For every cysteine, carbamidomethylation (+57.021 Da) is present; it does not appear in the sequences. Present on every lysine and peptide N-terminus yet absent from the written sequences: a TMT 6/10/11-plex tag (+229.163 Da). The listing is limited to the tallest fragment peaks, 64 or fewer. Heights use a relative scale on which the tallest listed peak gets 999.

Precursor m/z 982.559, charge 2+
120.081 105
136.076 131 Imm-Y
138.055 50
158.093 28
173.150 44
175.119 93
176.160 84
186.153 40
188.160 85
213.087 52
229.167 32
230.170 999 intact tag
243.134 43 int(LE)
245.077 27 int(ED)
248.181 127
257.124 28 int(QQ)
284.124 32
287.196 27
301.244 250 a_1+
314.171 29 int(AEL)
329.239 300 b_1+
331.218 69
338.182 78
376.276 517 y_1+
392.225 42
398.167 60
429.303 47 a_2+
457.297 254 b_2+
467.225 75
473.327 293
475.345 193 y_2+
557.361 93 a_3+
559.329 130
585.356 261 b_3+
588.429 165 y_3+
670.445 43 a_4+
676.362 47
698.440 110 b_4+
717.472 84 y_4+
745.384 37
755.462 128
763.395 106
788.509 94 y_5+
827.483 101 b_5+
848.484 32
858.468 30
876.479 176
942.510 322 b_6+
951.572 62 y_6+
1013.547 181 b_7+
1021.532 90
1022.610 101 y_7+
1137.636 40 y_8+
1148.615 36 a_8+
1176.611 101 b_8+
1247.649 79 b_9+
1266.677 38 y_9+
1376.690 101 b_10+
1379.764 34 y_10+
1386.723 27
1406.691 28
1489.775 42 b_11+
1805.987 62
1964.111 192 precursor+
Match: VQQLEDAYAELVK
Confidence: secure
Alternative assignments: n/a
Calculated mass: 1963.1032 Da
Cleavages seen: 12 of 12
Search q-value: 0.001
Neutral mass: 1963.103 Da

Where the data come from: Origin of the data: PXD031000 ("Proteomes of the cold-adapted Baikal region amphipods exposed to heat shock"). Sample details: organism: Eulimnogammarus cyaneus; material: whole body; mixed conditions: heat shock (24.6 °C, 24 h), control 6 °C before and after exposition, pooled reference. Protease used: trypsin. The mass spectrometer used for acquisition was Q Exactive. Where isotope peaks gave a fragment's charge, it was converted to its singly charged m/z.